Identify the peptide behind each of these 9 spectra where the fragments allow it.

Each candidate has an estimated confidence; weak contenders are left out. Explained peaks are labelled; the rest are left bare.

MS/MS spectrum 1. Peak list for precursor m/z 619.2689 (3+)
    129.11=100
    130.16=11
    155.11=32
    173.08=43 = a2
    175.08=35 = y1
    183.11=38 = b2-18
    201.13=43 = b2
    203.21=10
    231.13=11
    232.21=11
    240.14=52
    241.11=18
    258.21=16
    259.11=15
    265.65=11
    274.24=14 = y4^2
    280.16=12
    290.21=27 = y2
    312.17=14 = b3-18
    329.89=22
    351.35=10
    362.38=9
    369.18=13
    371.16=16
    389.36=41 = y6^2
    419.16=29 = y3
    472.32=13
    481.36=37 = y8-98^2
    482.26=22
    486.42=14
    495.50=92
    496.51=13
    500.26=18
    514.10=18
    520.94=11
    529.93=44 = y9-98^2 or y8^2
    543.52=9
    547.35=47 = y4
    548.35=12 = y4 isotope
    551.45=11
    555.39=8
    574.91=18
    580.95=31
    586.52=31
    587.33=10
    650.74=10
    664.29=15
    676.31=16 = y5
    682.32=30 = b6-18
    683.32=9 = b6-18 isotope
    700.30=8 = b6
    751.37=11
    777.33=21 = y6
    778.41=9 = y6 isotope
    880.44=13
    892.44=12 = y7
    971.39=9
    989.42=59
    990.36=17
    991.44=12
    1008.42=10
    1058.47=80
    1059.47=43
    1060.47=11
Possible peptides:
1. EAEEKLPS(ph)DTEKEDR: confident, 98%
Precursor mass error: -1.9 ppm; Bond coverage: 9 of 14; Protein: Reticulon-4 (Rtn4, Q99P72)

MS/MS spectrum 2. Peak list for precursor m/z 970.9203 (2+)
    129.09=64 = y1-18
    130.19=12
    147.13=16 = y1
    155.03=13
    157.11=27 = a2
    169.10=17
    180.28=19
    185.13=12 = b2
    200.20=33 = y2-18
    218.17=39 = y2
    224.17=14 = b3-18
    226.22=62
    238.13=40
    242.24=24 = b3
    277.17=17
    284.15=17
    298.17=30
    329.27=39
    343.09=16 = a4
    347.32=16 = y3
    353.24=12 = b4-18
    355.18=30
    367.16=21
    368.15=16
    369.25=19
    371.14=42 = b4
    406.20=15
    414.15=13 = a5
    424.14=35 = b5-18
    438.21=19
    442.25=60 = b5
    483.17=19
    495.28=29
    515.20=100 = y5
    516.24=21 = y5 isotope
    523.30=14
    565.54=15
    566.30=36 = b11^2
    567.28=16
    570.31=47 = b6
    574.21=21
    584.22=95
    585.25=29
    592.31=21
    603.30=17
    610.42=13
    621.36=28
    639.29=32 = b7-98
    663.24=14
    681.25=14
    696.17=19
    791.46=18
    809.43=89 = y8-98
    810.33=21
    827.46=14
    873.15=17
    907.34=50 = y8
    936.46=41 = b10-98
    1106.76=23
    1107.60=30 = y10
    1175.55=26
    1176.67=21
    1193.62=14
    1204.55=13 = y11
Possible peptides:
1. SPGEAKS(ph)PAEPKS(ph)PAEAK: confident, 99%
Precursor mass error: -3.6 ppm; Bond coverage: 13 of 17; Protein: Neurofilament heavy polypeptide (Nefh, P19246)

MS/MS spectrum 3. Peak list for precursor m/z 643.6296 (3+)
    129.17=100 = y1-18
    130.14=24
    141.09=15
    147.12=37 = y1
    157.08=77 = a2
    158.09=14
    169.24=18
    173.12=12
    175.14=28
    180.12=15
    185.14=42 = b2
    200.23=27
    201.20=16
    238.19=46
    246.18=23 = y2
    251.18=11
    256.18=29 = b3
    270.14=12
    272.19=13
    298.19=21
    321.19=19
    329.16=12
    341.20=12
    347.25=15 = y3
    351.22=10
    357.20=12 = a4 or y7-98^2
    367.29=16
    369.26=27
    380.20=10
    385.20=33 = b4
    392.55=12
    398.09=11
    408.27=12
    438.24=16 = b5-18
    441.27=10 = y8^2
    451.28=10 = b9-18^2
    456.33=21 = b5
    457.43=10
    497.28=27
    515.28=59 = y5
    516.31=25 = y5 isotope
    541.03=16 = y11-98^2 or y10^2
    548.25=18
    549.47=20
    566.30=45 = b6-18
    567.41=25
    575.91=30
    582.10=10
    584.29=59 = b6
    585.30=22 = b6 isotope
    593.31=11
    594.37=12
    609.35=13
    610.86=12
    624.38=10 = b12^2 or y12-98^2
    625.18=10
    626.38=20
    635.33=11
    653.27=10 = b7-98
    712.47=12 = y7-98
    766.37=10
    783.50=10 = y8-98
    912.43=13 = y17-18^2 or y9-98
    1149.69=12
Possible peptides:
1. SPAEAKS(ph)PAEAKS(ph)PATVK: probable, 95%
Precursor mass error: -1.2 ppm; Bond coverage: 10 of 17; Protein: Neurofilament heavy polypeptide (Nefh, P19246)

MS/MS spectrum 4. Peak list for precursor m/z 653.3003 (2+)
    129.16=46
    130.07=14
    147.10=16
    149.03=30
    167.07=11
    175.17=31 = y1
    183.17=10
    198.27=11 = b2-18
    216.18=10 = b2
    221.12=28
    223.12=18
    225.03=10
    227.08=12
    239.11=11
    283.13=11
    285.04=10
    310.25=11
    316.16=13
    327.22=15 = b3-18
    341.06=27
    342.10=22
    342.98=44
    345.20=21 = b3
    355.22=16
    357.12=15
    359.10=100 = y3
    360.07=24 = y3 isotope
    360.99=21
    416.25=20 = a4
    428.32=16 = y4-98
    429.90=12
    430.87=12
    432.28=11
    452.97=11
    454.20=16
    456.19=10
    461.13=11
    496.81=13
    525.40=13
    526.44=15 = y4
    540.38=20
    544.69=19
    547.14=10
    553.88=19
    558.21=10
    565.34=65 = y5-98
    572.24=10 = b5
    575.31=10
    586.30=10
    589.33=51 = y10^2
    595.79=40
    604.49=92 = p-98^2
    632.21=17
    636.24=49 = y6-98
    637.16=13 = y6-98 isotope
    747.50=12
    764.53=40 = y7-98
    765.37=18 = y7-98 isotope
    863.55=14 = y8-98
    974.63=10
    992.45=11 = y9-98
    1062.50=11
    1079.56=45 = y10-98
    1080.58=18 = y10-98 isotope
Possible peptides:
1. KSEVQAHS(ph)PSR: confident, 98%
Precursor mass error: -1.1 ppm; Bond coverage: 7 of 10; Protein: Microtubule-associated protein 2 (Map2, P20357)

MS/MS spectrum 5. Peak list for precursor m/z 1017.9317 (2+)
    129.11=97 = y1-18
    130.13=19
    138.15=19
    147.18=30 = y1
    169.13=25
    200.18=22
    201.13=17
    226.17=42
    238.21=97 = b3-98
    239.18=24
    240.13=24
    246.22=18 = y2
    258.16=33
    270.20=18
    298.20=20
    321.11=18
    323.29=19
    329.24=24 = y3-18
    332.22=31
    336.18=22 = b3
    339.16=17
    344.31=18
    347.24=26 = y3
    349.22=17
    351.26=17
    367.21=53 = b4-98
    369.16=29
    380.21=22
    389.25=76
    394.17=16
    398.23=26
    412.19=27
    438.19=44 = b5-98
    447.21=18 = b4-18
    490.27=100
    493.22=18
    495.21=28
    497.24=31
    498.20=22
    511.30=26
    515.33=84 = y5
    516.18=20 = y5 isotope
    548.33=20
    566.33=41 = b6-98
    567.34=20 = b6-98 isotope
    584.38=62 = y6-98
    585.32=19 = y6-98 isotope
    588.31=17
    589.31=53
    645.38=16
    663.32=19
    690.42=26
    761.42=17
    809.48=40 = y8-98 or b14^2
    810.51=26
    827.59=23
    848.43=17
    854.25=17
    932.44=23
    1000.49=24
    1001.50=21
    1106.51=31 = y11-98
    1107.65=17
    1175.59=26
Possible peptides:
1. S(ph)PAEAKS(ph)PAEPKS(ph)PATVK: probable, 95%
Precursor mass error: -1.2 ppm; Bond coverage: 5 of 17; Protein: Neurofilament heavy polypeptide (Nefh, P19246)

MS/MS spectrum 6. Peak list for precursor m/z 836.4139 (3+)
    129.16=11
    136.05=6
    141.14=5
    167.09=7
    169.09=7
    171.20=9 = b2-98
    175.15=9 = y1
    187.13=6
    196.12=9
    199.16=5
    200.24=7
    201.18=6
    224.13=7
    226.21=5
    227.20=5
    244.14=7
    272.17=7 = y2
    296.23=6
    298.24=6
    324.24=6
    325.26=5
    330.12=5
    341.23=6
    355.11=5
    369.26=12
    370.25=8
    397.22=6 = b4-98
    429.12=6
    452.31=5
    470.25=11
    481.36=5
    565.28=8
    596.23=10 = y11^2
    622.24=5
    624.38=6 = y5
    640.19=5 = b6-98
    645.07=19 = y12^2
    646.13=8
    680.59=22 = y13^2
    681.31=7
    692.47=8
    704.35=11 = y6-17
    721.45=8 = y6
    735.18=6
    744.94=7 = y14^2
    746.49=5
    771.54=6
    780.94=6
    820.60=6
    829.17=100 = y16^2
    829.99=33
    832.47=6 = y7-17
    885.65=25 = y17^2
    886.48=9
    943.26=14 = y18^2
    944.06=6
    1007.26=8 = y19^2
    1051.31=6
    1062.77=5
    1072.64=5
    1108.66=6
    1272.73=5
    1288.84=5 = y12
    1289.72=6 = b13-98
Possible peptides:
1. TS(ph)PEQDLPAEAPAATVQPPRVPR: probable, 90%
2. T(ph)SPEQDLPAEAPAATVQPPRVPR: unlikely, 5%
These differ only in where the modification sits.
Precursor mass error: -0.7 ppm; Bond coverage: 12 of 22; Protein: Sodium- and chloride-dependent glycine transporter 2 (Slc6a5, Q761V0)

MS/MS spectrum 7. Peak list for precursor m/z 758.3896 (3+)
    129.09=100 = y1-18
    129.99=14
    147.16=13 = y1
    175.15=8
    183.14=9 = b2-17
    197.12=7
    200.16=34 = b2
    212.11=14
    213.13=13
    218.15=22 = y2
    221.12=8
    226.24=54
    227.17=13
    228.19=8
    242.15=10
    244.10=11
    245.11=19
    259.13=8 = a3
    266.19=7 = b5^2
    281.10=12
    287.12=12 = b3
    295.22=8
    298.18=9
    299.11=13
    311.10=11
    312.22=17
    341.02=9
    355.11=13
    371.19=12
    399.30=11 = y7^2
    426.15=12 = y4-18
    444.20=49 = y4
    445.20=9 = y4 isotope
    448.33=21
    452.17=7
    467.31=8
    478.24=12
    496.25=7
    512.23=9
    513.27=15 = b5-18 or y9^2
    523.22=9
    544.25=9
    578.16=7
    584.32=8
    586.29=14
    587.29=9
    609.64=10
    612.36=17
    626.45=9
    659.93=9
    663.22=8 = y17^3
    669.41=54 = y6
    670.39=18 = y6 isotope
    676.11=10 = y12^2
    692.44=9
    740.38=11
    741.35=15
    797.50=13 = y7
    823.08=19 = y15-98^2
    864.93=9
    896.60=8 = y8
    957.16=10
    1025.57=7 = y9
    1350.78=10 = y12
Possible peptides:
1. AKSPM(ox)PKS(ph)PVEEVKPKPEAK: confident, 98%
Precursor mass error: -3.0 ppm; Bond coverage: 11 of 19; Protein: Neurofilament medium polypeptide (Nefm, P08553)

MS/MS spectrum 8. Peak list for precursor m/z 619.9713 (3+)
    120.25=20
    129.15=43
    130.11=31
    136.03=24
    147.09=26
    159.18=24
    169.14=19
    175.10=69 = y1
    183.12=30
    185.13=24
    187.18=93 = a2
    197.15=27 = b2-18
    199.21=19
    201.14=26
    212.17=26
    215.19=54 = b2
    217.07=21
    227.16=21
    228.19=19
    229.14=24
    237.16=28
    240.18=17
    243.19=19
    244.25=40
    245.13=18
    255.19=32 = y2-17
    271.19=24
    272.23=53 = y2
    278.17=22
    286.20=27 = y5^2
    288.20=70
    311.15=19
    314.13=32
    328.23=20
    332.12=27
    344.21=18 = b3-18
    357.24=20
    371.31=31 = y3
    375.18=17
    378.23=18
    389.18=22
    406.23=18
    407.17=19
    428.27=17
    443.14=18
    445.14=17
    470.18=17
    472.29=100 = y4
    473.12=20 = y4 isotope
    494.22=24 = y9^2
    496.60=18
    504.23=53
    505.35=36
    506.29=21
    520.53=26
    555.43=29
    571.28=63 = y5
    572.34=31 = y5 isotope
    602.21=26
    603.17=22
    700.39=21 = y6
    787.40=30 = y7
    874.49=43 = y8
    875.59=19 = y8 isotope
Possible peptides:
1. ITFT(ph)PSSGISSEVTVPR: possible, 45%
2. ITFTPS(ph)SGISSEVTVPR: unlikely, 30%
3. ITFTPSS(ph)GISSEVTVPR: unlikely, 20%
These differ only in where the modification sits.
Protein: Tenascin-R (Tnr, Q8BYI9)

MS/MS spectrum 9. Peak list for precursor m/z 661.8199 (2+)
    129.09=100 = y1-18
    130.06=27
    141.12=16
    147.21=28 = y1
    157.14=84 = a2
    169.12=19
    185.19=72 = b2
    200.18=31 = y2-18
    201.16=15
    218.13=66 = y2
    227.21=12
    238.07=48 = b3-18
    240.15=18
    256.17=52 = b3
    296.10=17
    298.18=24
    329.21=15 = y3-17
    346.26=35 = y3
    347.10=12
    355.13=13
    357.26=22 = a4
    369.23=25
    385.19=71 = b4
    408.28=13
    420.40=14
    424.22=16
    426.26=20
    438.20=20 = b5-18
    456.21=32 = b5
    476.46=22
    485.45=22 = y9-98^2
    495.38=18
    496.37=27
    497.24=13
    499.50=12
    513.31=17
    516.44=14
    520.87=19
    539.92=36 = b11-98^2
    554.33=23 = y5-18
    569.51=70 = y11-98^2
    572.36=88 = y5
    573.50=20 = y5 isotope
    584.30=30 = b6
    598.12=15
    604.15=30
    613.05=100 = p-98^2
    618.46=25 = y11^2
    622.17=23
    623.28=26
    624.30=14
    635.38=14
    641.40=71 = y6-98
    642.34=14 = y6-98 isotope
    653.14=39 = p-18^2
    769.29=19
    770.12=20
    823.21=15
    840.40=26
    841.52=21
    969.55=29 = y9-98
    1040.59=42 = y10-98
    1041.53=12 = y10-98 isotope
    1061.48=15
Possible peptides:
1. SPAEAKS(ph)PEKAK: confident, 99%
Precursor mass error: -2.0 ppm; Bond coverage: 10 of 11; Protein: Neurofilament heavy polypeptide (Nefh, P19246)

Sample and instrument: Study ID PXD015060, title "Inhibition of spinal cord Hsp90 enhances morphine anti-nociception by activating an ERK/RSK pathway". Taxonomy: Mus musculus. Instrument: Orbitrap Fusion Lumos. Low-resolution MS/MS; allow 0.5 m/z on fragment masses.